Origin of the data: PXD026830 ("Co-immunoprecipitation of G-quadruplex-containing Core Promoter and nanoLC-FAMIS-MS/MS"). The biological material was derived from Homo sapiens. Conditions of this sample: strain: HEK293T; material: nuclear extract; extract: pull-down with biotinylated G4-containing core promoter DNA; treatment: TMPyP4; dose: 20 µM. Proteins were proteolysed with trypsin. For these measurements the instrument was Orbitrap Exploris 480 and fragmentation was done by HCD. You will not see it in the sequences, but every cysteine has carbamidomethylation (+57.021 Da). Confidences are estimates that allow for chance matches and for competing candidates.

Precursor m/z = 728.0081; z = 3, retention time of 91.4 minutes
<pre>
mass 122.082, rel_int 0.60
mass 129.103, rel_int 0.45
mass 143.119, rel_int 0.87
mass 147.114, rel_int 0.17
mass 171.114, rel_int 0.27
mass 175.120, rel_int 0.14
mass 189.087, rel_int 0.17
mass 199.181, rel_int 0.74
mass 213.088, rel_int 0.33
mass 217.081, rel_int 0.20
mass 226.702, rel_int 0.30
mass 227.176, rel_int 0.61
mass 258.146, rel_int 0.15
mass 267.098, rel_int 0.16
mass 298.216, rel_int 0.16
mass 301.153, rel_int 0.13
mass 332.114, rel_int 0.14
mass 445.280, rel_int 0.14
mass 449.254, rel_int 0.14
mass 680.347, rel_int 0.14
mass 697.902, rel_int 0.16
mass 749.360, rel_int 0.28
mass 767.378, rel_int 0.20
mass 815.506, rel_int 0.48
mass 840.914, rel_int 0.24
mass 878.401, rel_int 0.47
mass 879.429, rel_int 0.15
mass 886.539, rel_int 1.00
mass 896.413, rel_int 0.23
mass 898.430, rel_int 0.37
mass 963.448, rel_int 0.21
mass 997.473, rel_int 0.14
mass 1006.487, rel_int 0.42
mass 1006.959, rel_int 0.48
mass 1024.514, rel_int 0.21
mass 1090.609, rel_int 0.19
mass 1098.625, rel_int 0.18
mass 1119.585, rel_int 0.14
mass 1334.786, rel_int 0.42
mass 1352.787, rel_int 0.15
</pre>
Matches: no reliable match
Precursor neutral mass: 2181.002 Da